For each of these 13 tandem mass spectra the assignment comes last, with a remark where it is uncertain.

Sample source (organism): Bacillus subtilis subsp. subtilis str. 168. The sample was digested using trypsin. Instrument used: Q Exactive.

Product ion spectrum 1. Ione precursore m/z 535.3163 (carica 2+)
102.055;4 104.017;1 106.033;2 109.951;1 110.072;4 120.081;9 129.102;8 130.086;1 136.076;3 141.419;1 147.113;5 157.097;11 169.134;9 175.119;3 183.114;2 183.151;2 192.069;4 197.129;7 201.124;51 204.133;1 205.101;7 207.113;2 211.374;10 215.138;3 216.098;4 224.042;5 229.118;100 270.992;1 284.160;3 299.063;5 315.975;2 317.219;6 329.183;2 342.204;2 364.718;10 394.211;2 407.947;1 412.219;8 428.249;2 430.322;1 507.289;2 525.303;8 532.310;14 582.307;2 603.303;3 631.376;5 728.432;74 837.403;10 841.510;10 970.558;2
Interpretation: VEIPVSQLGK
Confidence: very strong
Assignments: 102.055 is Imm-E, 129.102 is y1-H2O, 130.086 is y1-NH3, 147.113 is y1, 169.134 is int. PV-CO, 197.129 is int. PV, 201.124 is a2, 204.133 is y2, 216.098 is int. SQ, 229.118 is b2, 284.160 is int. PVS, 317.219 is y3, 329.183 is int. SQL, 342.204 is b3, 364.718 is y7^2, 412.219 is int. PVSQ, 428.249 is y4-NH3, 525.303 is int. PVSQL, 532.310 is y5, 631.376 is y6, 728.432 is y7, 841.510 is y8, 970.558 is y9

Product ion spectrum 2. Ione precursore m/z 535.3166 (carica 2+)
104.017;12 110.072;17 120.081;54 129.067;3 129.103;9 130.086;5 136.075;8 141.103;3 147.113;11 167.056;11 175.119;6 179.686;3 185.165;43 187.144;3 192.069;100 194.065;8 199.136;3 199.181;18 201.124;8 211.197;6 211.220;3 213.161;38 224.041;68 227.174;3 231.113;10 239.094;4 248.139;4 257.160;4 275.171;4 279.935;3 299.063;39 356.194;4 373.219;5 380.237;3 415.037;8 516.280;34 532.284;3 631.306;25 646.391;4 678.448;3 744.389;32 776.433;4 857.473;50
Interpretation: VLILDE[Methyl]PTR
Confidence: strong
Assignments: 175.119 is y1, 185.165 is a2, 213.161 is b2, 356.194 is y3-NH3, 373.219 is y3, 516.280 is y4, 631.306 is y5, 744.389 is y6, 857.473 is y7

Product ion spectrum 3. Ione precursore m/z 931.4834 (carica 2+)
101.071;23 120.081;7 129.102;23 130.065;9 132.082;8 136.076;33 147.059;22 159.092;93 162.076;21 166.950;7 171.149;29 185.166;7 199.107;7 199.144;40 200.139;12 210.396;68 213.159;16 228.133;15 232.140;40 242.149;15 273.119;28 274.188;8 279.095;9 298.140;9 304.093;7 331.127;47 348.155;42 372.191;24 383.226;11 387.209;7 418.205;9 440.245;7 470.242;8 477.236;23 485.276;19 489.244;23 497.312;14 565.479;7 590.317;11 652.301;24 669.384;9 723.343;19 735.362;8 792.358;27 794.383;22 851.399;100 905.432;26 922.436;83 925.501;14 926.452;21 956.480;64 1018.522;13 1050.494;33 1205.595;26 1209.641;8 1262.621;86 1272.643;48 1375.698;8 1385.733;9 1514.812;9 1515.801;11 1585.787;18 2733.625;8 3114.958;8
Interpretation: VVYDITSKPPATIEWE[Methyl]
Confidence: weak
Assignments: 136.076 is Imm-Y, 159.092 is Imm-W, 162.076 is y1, 171.149 is a2, 199.144 is b2, 348.155 is y2, 383.226 is int. PATI, 477.236 is b4, 590.317 is b5, 956.480 is y8, 1272.643 is y11, 1385.733 is y12, 1514.812 is b14

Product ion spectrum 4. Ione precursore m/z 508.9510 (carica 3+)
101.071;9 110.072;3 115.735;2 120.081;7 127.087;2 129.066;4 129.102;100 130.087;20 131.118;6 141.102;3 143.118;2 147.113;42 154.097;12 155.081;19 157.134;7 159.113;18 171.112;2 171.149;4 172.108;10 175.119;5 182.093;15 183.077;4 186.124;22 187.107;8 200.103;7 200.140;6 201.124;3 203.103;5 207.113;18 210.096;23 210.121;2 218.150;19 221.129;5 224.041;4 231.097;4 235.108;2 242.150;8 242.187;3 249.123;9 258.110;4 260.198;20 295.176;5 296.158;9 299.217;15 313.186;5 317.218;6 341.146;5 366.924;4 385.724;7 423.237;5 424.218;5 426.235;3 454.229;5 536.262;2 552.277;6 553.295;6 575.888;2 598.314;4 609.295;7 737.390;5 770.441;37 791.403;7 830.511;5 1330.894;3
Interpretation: QALQEGKPENIVAK
Confidence: strong
Assignments: 101.071 is a1, 129.102 is y1-H2O, 130.087 is y1-NH3, 147.113 is y1, 159.113 is y3^2, 172.108 is a2, 182.093 is b2-H2O, 183.077 is b2-NH3, 200.103 is b2, 200.140 is y2-H2O, 201.124 is y2-NH3, 218.150 is y2, 295.176 is b3-H2O, 296.158 is b3-NH3, 313.186 is b3, 317.218 is y3, 341.146 is int. PEN, 385.724 is y7^2, 423.237 is b4-H2O, 424.218 is b4-NH3, 454.229 is int. PENI, 552.277 is b5-H2O, 553.295 is int. PENIV, 598.314 is y11-NH3^2, 609.295 is b6-H2O, 737.390 is b7-H2O, 770.441 is y7

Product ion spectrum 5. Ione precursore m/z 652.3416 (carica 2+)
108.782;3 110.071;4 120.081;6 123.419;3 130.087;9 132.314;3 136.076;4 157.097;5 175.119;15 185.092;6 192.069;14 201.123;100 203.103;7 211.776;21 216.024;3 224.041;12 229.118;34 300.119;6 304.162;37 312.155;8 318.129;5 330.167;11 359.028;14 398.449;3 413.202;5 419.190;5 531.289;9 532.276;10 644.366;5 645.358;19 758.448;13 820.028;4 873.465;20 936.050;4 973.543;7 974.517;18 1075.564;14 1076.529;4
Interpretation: DLTTDLIIN[Deamidated]ER
Confidence: very strong
Assignments: 175.119 is y1, 185.092 is int. TT-H2O, 201.123 is a2, 203.103 is int. TT, 229.118 is b2, 300.119 is int. TTD-H2O, 304.162 is y2, 312.155 is b3-H2O, 318.129 is int. TTD, 330.167 is b3, 413.202 is b4-H2O, 419.190 is y3, 532.276 is y4, 645.358 is y5, 758.448 is y6, 873.465 is y7, 974.517 is y8, 1075.564 is y9

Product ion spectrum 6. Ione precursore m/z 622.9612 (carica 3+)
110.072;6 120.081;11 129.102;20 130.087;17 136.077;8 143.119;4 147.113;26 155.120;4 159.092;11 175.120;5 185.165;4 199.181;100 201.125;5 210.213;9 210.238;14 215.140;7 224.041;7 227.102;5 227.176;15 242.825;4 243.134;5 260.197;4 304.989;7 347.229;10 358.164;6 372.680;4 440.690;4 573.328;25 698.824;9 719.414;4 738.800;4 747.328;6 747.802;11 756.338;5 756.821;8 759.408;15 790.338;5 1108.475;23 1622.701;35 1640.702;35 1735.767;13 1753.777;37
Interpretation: LLEDLEELDWPESIK with a calcium ion in place of two protons (+37.947 Da); the site is not settled
Confidence: strong
Assignments: 129.102 is y1-H2O, 130.087 is y1-NH3, 147.113 is y1, 159.092 is Imm-W, 199.181 is a2, 201.125 is int. SI, 215.140 is int. LE-CO, 227.102 is int. PE, 227.176 is b2, 243.134 is int. LE, 260.197 is y2, 347.229 is y3, 358.164 is int. LED, 573.328 is y5, 698.824 is y11^2, 747.328 is y12-H2O^2, 756.338 is y12^2, 759.408 is y6, 1108.475 is b9, 1622.701 is y13-H2O, 1640.702 is y13, 1735.767 is y14-H2O, 1753.777 is y14

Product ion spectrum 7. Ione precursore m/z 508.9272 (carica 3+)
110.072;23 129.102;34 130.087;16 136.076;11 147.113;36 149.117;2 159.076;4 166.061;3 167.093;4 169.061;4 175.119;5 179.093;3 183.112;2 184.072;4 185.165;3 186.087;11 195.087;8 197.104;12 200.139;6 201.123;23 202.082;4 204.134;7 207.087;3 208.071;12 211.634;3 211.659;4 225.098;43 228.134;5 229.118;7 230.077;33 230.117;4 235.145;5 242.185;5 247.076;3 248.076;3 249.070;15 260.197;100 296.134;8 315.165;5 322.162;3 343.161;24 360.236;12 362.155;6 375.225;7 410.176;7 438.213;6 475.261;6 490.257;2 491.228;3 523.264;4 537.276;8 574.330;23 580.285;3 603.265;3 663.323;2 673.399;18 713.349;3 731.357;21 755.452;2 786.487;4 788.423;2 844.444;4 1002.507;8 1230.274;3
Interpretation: SHANIGTIGHVD[Dehydrated]HGK
Confidence: strong
Assignments: 110.072 is Imm-H, 129.102 is y1-H2O, 130.087 is y1-NH3, 147.113 is y1, 197.104 is a2, 204.134 is y2, 207.087 is b2-H2O, 225.098 is b2, 296.134 is b3, 410.176 is b4, 438.213 is y4, 523.264 is b5, 537.276 is y5, 580.285 is b6, 663.323 is b7-H2O, 713.349 is y7-H2O, 731.357 is y7, 844.444 is y8, 1002.507 is y10

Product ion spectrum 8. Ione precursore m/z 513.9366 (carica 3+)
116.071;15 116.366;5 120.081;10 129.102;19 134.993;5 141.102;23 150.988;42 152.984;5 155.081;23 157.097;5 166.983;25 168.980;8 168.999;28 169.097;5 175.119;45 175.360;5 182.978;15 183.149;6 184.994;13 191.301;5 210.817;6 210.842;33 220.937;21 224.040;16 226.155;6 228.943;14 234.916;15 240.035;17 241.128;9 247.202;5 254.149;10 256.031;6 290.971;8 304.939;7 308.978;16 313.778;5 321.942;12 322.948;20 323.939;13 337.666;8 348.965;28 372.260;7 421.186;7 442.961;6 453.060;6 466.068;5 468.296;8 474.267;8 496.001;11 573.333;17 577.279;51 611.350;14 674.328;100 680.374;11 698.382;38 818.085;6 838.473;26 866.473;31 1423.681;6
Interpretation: TRPIE[Methyl]SPAPGVMDR
Confidence: strong
Assignments: 175.119 is y1, 241.128 is b2-NH3, 254.149 is int. PGV, 337.666 is y6^2, 421.186 is y3, 468.296 is b4, 577.279 is y5, 611.350 is b5, 674.328 is y6, 680.374 is b6-H2O, 698.382 is b6, 838.473 is a8, 866.473 is b8

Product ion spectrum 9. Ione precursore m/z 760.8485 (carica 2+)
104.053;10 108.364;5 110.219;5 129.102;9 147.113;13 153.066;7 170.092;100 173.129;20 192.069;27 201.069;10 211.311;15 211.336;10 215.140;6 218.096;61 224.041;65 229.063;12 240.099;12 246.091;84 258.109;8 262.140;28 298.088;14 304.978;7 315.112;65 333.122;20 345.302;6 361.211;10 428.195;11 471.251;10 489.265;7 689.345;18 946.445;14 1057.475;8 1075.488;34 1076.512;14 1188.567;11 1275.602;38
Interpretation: NMSIEQ[Deamidated]QAEQVDK
Confidence: weak
Other contenders: NMSIEQQ[Deamidated]AEQVDK (weak)
Same sequence; the site is what is uncertain.
Assignments for the first candidate: 104.053 is Imm-M, 129.102 is y1-H2O, 147.113 is y1, 218.096 is a2, 229.063 is b2-NH3, 246.091 is b2, 258.109 is int. Q[Deamidated]Q, 262.140 is y2, 315.112 is b3-H2O, 333.122 is b3, 361.211 is y3, 428.195 is b4-H2O, 471.251 is y4-H2O, 489.265 is y4, 689.345 is y6, 946.445 is y8, 1057.475 is y9-H2O, 1075.488 is y9, 1188.567 is y10, 1275.602 is y11

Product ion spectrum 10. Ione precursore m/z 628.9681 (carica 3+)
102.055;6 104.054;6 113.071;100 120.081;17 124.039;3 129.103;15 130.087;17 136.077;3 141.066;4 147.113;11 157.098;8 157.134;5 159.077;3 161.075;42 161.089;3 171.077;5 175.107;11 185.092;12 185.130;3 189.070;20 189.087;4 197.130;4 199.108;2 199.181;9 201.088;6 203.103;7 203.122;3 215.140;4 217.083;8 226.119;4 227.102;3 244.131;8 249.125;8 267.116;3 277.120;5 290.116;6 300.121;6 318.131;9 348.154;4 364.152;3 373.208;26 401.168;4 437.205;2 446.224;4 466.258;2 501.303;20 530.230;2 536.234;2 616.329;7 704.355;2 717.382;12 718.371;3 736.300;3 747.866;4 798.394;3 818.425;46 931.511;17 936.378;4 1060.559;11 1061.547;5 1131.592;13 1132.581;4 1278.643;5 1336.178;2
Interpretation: unknown

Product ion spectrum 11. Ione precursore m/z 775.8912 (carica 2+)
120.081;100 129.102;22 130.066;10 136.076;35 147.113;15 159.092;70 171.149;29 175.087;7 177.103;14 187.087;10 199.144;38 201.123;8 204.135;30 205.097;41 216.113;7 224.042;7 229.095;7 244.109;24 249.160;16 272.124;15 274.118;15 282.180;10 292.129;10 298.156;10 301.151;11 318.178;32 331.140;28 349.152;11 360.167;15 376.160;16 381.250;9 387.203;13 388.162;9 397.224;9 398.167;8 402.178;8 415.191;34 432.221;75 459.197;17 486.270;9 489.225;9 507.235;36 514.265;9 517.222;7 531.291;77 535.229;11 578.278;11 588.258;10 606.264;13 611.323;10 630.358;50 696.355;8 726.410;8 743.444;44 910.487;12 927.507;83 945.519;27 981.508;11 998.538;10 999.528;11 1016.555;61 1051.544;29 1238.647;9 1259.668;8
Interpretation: FGSGWAW[Oxidation]LVVNNGK
Confidence: strong
Assignments: 120.081 is Imm-F, 129.102 is y1-H2O, 147.113 is y1, 159.092 is Imm-W, 171.149 is int. VV-CO, 177.103 is a2, 187.087 is b2-H2O, 199.144 is int. VV, 204.135 is y2, 205.097 is b2, 216.113 is int. GW-CO, 229.095 is int. NN, 244.109 is int. GW, 274.118 is b3-H2O, 292.129 is b3, 301.151 is y3-NH3, 318.178 is y3, 331.140 is b4-H2O, 349.152 is b4, 387.203 is int. AW[Oxidation]L, 388.162 is int. GSGW, 402.178 is int. SGWA, 415.191 is y4-NH3, 432.221 is y4, 486.270 is int. AW[Oxidation]LV, 507.235 is a5, 514.265 is y5-NH3, 517.222 is b5-H2O, 531.291 is y5, 535.229 is b5, 588.258 is b6-H2O, 606.264 is b6, 630.358 is y6, 726.410 is y7-NH3, 743.444 is y7, 945.519 is y8, 999.528 is y9-NH3, 1016.555 is y9, 1259.668 is y11

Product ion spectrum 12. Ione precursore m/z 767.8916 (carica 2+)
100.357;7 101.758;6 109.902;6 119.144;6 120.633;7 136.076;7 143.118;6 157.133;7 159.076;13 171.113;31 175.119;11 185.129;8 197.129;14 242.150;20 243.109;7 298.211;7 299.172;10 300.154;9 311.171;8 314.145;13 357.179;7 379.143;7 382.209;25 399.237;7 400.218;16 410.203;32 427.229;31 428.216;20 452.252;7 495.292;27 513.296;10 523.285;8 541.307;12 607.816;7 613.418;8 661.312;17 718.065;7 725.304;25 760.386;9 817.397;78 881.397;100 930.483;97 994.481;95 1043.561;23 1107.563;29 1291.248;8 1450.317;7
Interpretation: LGAN[+0.9840]AILGVSM[+15.9949]AC[+71.0371]AR
Confidence: strong
Assignments: 143.118 is a2, 157.133 is int. AI-CO, 171.113 is b2, 175.119 is y1, 185.129 is int. AI, 242.150 is b3, 298.211 is int. AIL, 300.154 is int. N[+0.9840]AI, 357.179 is b4, 400.218 is a5, 410.203 is b5-H2O, 428.216 is b5, 523.285 is b6-H2O, 541.307 is b6, 661.312 is y6-CH4SO, 725.304 is y6, 817.397 is y8-CH4SO, 881.397 is y8, 930.483 is y9-CH4SO, 994.481 is y9, 1043.561 is y10-CH4SO, 1107.563 is y10

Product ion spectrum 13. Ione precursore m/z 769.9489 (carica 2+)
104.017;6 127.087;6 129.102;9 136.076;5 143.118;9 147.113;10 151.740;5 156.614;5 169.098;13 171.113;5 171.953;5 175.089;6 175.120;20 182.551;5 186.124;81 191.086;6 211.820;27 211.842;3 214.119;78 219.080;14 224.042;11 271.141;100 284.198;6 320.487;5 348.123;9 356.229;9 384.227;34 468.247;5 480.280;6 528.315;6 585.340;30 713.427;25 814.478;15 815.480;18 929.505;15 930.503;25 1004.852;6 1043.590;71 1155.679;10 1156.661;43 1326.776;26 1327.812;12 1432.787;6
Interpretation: NVGILLDTKGPE[Methyl]IR
Confidence: strong
Assignments: 143.118 is int. GI-CO, 171.113 is int. GI, 175.120 is y1, 186.124 is a2, 214.119 is b2, 271.141 is b3, 284.198 is int. GIL, 356.229 is a4, 384.227 is b4, 480.280 is b5-NH3, 528.315 is y4, 585.340 is y5, 713.427 is y6, 814.478 is y7, 929.505 is y8, 1155.679 is y10